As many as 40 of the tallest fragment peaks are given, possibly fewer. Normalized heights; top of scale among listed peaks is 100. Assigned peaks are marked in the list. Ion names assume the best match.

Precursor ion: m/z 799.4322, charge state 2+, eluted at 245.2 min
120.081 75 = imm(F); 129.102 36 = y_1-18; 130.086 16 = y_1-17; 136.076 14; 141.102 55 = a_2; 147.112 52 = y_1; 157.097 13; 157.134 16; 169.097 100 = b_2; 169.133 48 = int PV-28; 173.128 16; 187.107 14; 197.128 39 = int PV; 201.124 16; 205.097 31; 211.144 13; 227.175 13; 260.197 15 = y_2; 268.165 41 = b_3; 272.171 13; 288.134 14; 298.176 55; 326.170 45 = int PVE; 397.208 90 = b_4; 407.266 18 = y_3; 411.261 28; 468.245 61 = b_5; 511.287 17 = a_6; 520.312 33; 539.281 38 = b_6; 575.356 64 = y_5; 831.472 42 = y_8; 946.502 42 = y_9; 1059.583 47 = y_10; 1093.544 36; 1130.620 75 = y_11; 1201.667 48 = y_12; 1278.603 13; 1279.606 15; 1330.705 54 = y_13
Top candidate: APVEAALDAANPAFLK 99%
Elemental formula: C73H116N18O22
Precursor mass error: -0.8 ppm
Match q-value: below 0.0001
Protein: DSBA-like thioredoxin domain-containing protein (TRIADDRAFT_63921, B3RTU8)
Position in protein: 265-280
Stretches of unproven order: A1-P2, A9-N11, P12-A13

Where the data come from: The material is from Trichoplax sp. H2. Sample details: material: whole animals. Protein cleavage by trypsin. Which instrument and fragmentation? Q Exactive and HCD.